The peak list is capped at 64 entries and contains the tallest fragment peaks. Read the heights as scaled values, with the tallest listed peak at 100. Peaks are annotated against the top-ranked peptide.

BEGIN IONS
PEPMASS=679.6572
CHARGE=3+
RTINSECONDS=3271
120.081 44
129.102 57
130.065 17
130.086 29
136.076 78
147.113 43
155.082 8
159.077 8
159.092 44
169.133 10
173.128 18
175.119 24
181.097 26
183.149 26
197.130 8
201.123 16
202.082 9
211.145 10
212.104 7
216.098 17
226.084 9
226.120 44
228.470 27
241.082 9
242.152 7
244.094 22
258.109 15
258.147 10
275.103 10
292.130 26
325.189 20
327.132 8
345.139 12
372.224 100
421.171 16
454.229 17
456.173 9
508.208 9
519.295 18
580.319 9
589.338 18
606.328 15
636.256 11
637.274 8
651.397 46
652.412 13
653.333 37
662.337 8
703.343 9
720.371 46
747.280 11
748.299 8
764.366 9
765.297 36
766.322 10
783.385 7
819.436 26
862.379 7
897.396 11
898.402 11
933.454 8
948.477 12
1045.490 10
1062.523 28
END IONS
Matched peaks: 147.113 (y1+) | 372.224 (y3+) | 519.295 (y4+) | 606.328 (y5+) | 720.371 (y6+) | 819.436 (y7+) | 948.477 (y8+) | 1062.523 (y9+) | 292.130 (b2+) | 421.171 (b3+) | 508.208 (b4+) | 636.256 (b5+) | 765.297 (b6+) | 129.102 (y1-H2O+) | 130.086 (y1-NH3+) | 258.147 (y2-NH3+) | 703.343 (y6-NH3+) | 1045.490 (y9-NH3+) | 275.103 (b2-NH3+) | 183.149 (internal PL-CO) | 202.082 (internal NS) | 211.145 (internal PL) | 216.098 (internal SQ) | 226.084 (internal NE-H2O) | 226.120 (internal PQ) | 244.094 (internal NE) | 258.109 (internal QE) | 325.189 (internal PLN) | 327.132 (internal QES-H2O) | 345.139 (internal QES) | 454.229 (internal EPLN) | 120.081 (Imm-F) | 136.076 (Imm-Y)
Proposed sequence: YQESQEPLNEVNSFPQK, confident
Calculated mass: 2035.9487 Da
Intensity explained: 64%
Backbone bonds with an ion: 13 of 16
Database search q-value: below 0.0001
Organism: Homo sapiens
Neutral mass: 2035.950 Da
Order taken from the database: Y1-Q2, P7-L8, P15-Q16

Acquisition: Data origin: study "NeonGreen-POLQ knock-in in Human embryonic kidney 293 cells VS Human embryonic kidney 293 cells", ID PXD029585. Source organism: Homo sapiens. Conditions of this sample: strain: HEK-293T; material: nuclear extract; extract: mNeonGreen-Trap immunoprecipitation. Cleaved with trypsin. The instrument was Orbitrap Exploris 480, and the fragmentation method was HCD.